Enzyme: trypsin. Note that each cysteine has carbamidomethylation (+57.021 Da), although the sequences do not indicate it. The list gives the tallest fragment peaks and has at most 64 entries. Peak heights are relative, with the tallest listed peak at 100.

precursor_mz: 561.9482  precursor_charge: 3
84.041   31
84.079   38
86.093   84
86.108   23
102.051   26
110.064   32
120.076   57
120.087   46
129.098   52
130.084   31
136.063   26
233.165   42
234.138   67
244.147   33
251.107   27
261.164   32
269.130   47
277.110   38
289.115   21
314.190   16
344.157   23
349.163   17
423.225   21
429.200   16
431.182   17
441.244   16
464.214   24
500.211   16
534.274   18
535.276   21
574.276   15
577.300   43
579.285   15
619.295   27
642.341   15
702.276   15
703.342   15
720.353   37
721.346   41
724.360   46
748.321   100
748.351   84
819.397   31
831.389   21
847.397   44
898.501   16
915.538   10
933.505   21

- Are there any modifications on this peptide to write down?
  Modifications to report: none.

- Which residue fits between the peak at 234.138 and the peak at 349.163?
  gap=115.025; residue=aspartate (D); residue mass=115.027

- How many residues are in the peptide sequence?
  A total of 14 residues.

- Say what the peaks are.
  y2+ = 234.138; y3+ = 349.163; y4+ = 464.214; y5+ = 577.300; y6+ = 724.360; b5+ = 619.295; b6+ = 748.321; b7+ = 847.397; y1-NH3+ = 130.084; y7-H2O+ = 819.397; b2-NH3+ = 269.130; a1+ = 102.051; int(LDDS) = 431.182; immonium K-NH3 = 84.079

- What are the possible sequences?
  ERFEGEVLFLDDSK
Est. probability: 0.99

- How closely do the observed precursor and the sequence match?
  Since the calculated m/z is 561.9457, the error works out to +4.5 ppm.

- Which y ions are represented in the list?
  y2, y3, y4, y5 and y6.

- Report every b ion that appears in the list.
  b5, b6 and b7.